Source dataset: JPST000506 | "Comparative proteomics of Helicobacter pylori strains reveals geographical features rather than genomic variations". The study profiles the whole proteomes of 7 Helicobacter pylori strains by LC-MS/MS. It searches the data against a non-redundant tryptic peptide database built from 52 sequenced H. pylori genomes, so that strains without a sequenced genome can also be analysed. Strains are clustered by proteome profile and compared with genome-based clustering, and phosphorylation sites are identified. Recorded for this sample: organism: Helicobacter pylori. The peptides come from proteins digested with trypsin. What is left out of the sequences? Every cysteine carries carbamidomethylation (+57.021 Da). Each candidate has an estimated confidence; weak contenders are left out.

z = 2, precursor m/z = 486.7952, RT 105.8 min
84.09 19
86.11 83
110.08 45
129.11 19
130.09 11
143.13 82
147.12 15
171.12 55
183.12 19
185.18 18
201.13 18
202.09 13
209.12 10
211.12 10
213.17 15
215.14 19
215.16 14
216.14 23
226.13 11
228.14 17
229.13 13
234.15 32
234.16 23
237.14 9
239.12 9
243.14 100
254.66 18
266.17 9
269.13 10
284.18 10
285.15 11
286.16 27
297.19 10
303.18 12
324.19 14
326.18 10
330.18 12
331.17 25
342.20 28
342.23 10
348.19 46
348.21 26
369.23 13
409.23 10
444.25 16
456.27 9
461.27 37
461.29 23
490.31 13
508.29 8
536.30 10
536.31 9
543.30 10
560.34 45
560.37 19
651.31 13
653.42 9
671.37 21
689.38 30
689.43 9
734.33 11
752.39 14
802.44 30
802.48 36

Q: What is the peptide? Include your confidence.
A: AVLEVLNSK (99%)

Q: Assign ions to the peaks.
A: {"y2": 234.15, "y3-H2O": 330.18, "y3": 348.19, "y4-NH3": 444.25, "y4": 461.27, "y5": 560.34, "y6-H2O": 671.37, "y6": 689.38, "y7": 802.48}

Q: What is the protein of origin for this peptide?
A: UDP-4-amino-4,6-dideoxy-N-acetyl-beta-L-altrosamine transaminase (pseC, O25130, Helicobacter pylori), residues 18 to 26.

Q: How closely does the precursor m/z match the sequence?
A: Using the theoretical m/z of 486.7898, one obtains an error of +11.0 ppm.